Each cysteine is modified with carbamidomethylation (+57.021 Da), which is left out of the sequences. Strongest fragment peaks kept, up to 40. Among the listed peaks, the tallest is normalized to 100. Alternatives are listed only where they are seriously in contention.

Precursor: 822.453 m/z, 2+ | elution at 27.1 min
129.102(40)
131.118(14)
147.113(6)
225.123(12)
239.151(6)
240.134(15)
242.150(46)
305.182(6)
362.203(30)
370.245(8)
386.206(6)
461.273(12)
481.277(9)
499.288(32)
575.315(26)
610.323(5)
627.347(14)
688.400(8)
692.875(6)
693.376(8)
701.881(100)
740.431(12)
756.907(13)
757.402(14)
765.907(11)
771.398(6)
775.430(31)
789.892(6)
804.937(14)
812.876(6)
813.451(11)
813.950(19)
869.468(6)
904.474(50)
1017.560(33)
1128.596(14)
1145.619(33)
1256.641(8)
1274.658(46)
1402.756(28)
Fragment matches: y1 +K (147.113), y3 +GT (305.182), y4 +G (362.203), y5 +V (461.273), y6 +N (575.315), y7 +I (688.400), y8 +S (775.430), y9 +E (904.474), y10 +I (1017.560), y11 +Q (1145.619), y12 +E (1274.658), y13 +K (1402.756), y13++ (701.881), y14++ +Q (765.907), b2 +LQ (242.150), b3 +K (370.245), b4 +E (499.288), b5 +Q (627.347), b6 +I (740.431), b7 +E (869.468), y1-H2O (129.102), y11-NH3 (1128.596), y12-H2O (1256.641), y13-H2O++ (692.875), y14-H2O++ (756.907), y14-NH3++ (757.402), b2-NH3 (225.123), b4-H2O (481.277), b5-NH3 (610.323), prec-H2O++ (813.451), QKE internal (386.206), y13-H2O++ isotope (693.376), prec-H2O++ isotope (813.950)
Hits:
* LQKEQIESINVGGTK [99%]
Mods: none | Theoretical neutral mass: 1642.8890 Da | Explained intensity: 91%

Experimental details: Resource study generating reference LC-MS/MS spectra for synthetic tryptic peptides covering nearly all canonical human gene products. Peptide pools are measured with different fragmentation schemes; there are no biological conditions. Sample conditions: run type: standard. Fragmentation technique: HCD. These are synthetic peptides, not a digest.